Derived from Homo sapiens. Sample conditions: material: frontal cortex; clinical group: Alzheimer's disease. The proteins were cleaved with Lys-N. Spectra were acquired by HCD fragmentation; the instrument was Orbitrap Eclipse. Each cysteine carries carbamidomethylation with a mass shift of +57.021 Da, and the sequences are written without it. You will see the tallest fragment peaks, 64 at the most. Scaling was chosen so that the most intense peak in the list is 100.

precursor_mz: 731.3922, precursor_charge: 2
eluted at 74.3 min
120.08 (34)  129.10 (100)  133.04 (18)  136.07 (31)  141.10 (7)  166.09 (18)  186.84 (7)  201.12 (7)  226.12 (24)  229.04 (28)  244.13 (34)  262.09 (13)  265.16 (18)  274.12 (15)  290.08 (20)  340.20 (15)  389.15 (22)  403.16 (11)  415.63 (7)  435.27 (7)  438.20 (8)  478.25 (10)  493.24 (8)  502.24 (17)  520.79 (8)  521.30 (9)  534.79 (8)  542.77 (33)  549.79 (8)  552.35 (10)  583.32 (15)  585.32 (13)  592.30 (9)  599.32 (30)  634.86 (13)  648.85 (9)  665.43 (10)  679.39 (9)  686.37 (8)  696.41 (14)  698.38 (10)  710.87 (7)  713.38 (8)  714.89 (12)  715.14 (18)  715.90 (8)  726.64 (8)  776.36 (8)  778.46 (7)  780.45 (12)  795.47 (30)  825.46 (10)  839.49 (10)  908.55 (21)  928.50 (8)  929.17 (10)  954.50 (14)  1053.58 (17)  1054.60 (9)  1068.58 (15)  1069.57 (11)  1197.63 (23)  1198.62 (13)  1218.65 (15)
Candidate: KDPNKLVLCEVF [very strong]
Elemental formula: C66H108N16O19S | Precursor mass error: +0.1 ppm | Share of listed intensity explained: 44% | Protein match: Glutamine synthetase (GLUL, P15104) | Taxon: Homo sapiens | Precursor neutral mass: 1460.770 Da | Stretches of unproven order: K1-D2, P3-K5
Ion assignments: 120.08: imm F, 133.04: imm C(cam), 166.09: y1, 226.12: b2-H2O, 244.13: b2, 265.16: y2, 340.20: b6-NH3++, 389.15: int. CEV, 403.16: int. LCE, 438.20: b4-NH3, 502.24: int. VLCE, 534.79: b9++, 552.35: int. PNKLV, 583.32: b5, 599.32: b10++, 648.85: b11++, 665.43: int. PNKLVL, 679.39: b6-NH3, 696.41: b6, 778.46: b7-NH3, 795.47: b7, 908.55: b8, 1068.58: b9, 1197.63: b10, 1218.65: y10